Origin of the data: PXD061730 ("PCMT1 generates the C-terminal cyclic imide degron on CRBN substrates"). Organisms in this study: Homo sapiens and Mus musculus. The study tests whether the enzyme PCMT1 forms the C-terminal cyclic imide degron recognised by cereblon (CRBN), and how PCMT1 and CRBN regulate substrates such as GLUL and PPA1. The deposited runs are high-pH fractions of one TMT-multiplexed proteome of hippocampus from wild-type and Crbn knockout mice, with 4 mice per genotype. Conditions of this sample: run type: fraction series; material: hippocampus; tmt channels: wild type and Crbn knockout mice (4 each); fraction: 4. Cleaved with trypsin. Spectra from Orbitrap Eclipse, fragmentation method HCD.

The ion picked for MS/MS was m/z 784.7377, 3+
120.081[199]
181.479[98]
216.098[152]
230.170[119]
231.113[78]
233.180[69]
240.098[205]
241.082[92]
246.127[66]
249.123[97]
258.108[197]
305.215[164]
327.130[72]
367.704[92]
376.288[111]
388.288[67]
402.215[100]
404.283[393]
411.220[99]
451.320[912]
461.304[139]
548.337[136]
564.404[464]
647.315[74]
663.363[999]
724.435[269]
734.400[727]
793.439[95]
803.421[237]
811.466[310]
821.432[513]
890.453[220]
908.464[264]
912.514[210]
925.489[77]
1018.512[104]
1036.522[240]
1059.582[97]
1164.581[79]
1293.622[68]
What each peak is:
451.320	y1+
564.404	y2+
724.435	y3+
811.466	y4+
912.514	y5+
1059.582	y6+
404.283	b1+
461.304	b2+
548.337	b3+
663.363	b4+
734.400	b5+
821.432	b6+
908.464	b7+
1036.522	b8+
1164.581	b9+
1293.622	b10+
803.421	b6-H2O+
890.453	b7-H2O+
1018.512	b8-H2O+
376.288	a1+
793.439	a6+
216.098	internal SQ
231.113	internal FT-H2O
240.098	internal QE-H2O
249.123	internal FT
258.108	internal QE
120.081	imm. F
305.215	whole tag
Peptide call: [TMTpro]-VGSDASSQQEFTSC[Carbamidomethyl]LK[TMTpro] (0.99)
Theoretical neutral mass: 2351.1924 Da; Bond coverage: 15 of 15; Taxon: Mus musculus; Precursor neutral mass: 2351.191 Da; Order taken from the database: none